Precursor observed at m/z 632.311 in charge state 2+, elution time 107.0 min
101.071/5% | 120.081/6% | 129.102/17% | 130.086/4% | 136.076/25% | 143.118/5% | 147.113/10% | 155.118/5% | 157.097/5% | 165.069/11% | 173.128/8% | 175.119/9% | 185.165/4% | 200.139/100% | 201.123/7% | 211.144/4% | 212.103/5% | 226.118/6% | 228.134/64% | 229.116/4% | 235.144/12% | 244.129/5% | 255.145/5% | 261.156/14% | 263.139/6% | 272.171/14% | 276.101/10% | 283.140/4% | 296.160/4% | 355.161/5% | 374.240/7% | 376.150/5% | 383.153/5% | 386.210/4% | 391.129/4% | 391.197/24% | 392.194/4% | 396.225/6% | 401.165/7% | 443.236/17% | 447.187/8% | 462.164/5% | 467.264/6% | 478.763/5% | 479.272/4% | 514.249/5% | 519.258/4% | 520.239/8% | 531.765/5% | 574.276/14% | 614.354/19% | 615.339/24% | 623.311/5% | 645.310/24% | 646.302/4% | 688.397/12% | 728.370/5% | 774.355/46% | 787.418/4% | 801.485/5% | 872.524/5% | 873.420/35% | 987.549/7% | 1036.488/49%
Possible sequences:
  [+57.0215]-GLYVEAMGNPR | more likely than not
Fragment assignments:
- 200.139: a2
- 228.134: b2
- 1036.488: y9
- 774.355: y7
- 873.420: y8
- 136.076: imm Y
- 391.197: b3
- 645.310: y6
- 443.236: y4
- 272.171: y2
- 574.276: y5
- 235.144: int(YV-CO)
- 175.119: y1
- 201.123: int(VE-CO)
- 263.139: int(YV)
- 212.103: int(NP)
- 255.145: y2-NH3
- 623.311: p-H2O 2+
- 229.116: int(VE)

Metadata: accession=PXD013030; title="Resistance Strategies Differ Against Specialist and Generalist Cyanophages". Recorded for this sample: organism: Synechococcus; treatment: cyanophage infection. Proteolysis was carried out with trypsin. Measured on Q Exactive (HCD).